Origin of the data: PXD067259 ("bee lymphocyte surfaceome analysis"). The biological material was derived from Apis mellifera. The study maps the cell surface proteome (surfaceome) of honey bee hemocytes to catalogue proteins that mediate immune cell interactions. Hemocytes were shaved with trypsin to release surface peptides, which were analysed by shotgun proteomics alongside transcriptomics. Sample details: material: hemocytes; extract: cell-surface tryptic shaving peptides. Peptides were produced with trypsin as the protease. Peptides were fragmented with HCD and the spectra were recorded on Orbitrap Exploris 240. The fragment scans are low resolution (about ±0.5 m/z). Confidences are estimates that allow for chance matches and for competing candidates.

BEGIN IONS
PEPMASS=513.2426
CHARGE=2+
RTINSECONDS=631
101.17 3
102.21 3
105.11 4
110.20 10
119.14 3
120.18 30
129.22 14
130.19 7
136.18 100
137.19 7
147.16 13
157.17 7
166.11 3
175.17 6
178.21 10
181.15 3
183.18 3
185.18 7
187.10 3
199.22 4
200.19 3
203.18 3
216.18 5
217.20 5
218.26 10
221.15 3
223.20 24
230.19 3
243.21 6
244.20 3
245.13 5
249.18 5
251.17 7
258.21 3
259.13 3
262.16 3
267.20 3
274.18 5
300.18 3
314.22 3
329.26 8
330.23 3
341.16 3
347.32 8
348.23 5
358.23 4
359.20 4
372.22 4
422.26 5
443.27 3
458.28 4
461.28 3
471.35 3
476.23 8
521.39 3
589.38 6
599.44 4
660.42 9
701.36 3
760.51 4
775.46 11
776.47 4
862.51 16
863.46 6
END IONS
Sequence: YSDALEEAK [99%]
Mods: none | Mass error: -0.6 ppm | Cleavages seen: 8 of 8 | From protein: Fatty-acid amide hydrolase 2-A isoform X1 (LOC727271, A0A7M7L4K3) | Protein positions: 119-127 | Taxon: Apis mellifera | Precursor neutral mass: 1024.471 Da | Order not fixed by the main ion series: none
Labelled peaks: y1 +K = 147.16, y2 +A = 218.26, y3 +E = 347.32, y4 +E = 476.23, y5 +L = 589.38, y6 +A = 660.42, y7 +D = 775.46, y8 +S = 862.51, b2 +YS = 251.17, y1-H2O = 129.22, y3-H2O = 329.26, y4-H2O = 458.28, a2 = 223.20, y7 M+1 = 776.47, y8 M+1 = 863.46